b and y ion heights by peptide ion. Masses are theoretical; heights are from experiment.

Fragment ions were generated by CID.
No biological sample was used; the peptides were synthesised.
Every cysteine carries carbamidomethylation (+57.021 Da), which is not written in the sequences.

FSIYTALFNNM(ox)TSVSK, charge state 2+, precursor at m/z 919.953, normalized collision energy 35
```
333.21 (Intensität 5) <y_3>
348.19 (Intensität 1) <b_3>
420.25 (Intensität 7) <y_4>
511.26 (Intensität 2) <b_4>
521.29 (Intensität 13) <y_5>
522.24 (Intensität 3) <y_9^2>
578.79 (Intensität 1) <y_10^2>
612.30 (Intensität 2) <b_5>
614.31 (Intensität 1) <y_11^2>
664.83 (Intensität 15) <y_12^2>
668.33 (Intensität 6) <y_6>
683.34 (Intensität 8) <b_6>
746.36 (Intensität 12) <y_13^2>
782.37 (Intensität 25) <y_7>
796.42 (Intensität 13) <b_7>
896.41 (Intensität 66) <y_8>
943.49 (Intensität 6) <b_8>
1043.48 (Intensität 100) <y_9>
1057.54 (Intensität 5) <b_9>
1156.57 (Intensität 48) <y_10>
1171.58 (Intensität 2) <b_10>
1227.60 (Intensität 28) <y_11>
1318.61 (Intensität 7) <b_11>
1328.65 (Intensität 22) <y_12>
1419.66 (Intensität 4) <b_12>
1491.71 (Intensität 5) <y_13>
1506.69 (Intensität 4) <b_13>
1605.76 (Intensität 13) <b_14>
1692.79 (Intensität 4) <b_15>
```

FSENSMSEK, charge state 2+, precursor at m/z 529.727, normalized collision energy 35
```
235.11 (Intensität 30) <b_2>
276.16 (Intensität 4) <y_2>
363.19 (Intensität 22) <y_3>
364.15 (Intensität 6) <b_3>
412.68 (Intensität 4) <y_7^2>
456.19 (Intensität 6) <y_8^2>
478.19 (Intensität 6) <b_4>
494.23 (Intensität 14) <y_4>
565.23 (Intensität 4) <b_5>
581.26 (Intensität 20) <y_5>
695.30 (Intensität 50) <y_6>
696.27 (Intensität 10) <b_6>
783.30 (Intensität 4) <b_7>
824.35 (Intensität 100) <y_7>
911.38 (Intensität 36) <y_8>
912.34 (Intensität 12) <b_8>
```

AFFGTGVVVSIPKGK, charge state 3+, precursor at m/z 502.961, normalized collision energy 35
```
219.11 (Intensität 7) <b_2>
366.18 (Intensität 2) <b_3>
542.84 (Intensität 1) <y_11^2>
571.35 (Intensität 11) <y_12^2>
644.88 (Intensität 100) <y_13^2>
718.42 (Intensität 1) <y_14^2>
```

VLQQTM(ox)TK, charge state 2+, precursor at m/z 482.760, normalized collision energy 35
```
147.11 (Intensität 8) <y_1>
213.16 (Intensität 39) <b_2>
248.16 (Intensität 8) <y_2>
248.63 (Intensität 29) <y_4^2>
312.65 (Intensität 3) <y_5^2>
341.22 (Intensität 18) <b_3>
376.68 (Intensität 89) <y_6^2>
395.20 (Intensität 8) <y_3>
433.23 (Intensität 32) <y_7^2>
469.28 (Intensität 11) <b_4>
496.24 (Intensität 24) <y_4>
570.32 (Intensität 3) <b_5>
624.30 (Intensität 53) <y_5>
717.36 (Intensität 8) <b_6>
752.36 (Intensität 100) <y_6>
818.41 (Intensität 18) <b_7>
865.44 (Intensität 5) <y_7>
```

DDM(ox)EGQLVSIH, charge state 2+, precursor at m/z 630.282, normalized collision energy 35
```
269.16 (Intensität 6) <y_2>
356.19 (Intensität 100) <y_3>
378.10 (Intensität 6) <b_3>
455.26 (Intensität 32) <y_4>
507.14 (Intensität 16) <b_4>
515.26 (Intensität 22) <y_9^2>
564.16 (Intensität 6) <b_5>
568.35 (Intensität 28) <y_5>
572.77 (Intensität 5) <y_10^2>
692.22 (Intensität 13) <b_6>
696.40 (Intensität 6) <y_6>
753.43 (Intensität 33) <y_7>
805.30 (Intensität 23) <b_7>
882.47 (Intensität 17) <y_8>
904.37 (Intensität 84) <b_8>
991.40 (Intensität 4) <b_9>
1104.49 (Intensität 3) <b_10>
```